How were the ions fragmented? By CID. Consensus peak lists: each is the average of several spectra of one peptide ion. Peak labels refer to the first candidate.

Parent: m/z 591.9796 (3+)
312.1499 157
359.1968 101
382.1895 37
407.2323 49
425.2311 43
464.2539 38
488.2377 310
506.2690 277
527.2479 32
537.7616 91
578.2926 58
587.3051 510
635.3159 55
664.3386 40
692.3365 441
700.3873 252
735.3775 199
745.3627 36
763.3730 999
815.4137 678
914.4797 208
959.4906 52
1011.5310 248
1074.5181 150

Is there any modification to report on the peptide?
None.

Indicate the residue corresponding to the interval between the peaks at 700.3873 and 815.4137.
With a residue mass of 115.0269, aspartate (D) matches the gap of 115.0264.

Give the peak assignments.
359.1968: y3
488.2377: y4
587.3051: y5
700.3873: y6
815.4137: y7
914.4797: y8
1011.5310: y9
506.2690: y9^2+
407.2323: b4
464.2539: b5
578.2926: b7
635.3159: b8
692.3365: b9
763.3730: b10
382.1895: b10^2+
959.4906: b12
1074.5181: b13
537.7616: b13^2+
745.3627: b10-H2O
664.3386: a9
735.3775: a10
312.1499: internal-PVD
425.2311: internal-PVDI

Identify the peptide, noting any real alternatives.
VHGLGGGGGAPVDIVESPR - 99%

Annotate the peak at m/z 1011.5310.
The m/z 1011.5310 peak is y9, meaning the last 9 residues (PVDIVESPR), charge 1+.

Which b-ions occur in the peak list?
b4, b5, b7, b8, b9, b10, b12 and b13.

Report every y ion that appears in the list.
y3, y4, y5, y6, y7, y8 and y9.